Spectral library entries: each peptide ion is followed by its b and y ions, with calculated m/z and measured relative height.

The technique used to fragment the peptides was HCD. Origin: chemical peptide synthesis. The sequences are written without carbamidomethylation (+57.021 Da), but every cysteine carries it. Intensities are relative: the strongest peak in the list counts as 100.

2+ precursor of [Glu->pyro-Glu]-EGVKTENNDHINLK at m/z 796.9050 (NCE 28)
147.113 16 y1
260.197 17 y2
374.240 59 y3
396.224 11 b4
487.324 22 y4
497.272 20 b5
553.747 24 b10²⁺
599.297 8 y10²⁺
610.289 13 b11²⁺
624.383 44 y5
626.314 15 b6
663.344 30 y11²⁺
667.310 100 b12²⁺
712.878 6 y12²⁺
723.852 76 b13²⁺
739.410 6 y6
853.453 8 y7
967.496 22 y8
969.427 33 b9
1096.538 25 y9
1106.486 23 b10
1197.586 44 y10
1219.570 33 b11
1333.613 11 b12

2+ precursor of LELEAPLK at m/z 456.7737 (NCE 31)
147.113 15 y1
243.134 56 b2
260.197 5 y2
357.250 67 y3
428.287 39 y4
557.329 26 y5
670.413 100 y6
799.456 49 y7

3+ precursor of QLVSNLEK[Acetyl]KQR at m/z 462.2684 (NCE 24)
175.119 2 y1
242.150 4 b2
301.193 6 y4²⁺
303.178 4 y2
365.714 2 y5²⁺
422.256 6 y6²⁺
431.272 3 y3
479.277 14 y7²⁺
522.793 100 y8²⁺
572.328 59 y9²⁺
601.378 5 y4
628.870 6 y10²⁺
730.421 5 y5
843.505 2 y6

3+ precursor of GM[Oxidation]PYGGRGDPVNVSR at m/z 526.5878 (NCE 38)
175.119 20 y1
205.064 12 b2
262.151 5 y2
336.195 1 y6²⁺
361.219 4 y3
475.262 12 y4
528.781 2 y10²⁺
557.292 31 y11²⁺
574.331 3 y5
638.823 41 y12²⁺
671.383 100 y6
687.350 96 y13²⁺
786.410 2 y7
843.432 6 y8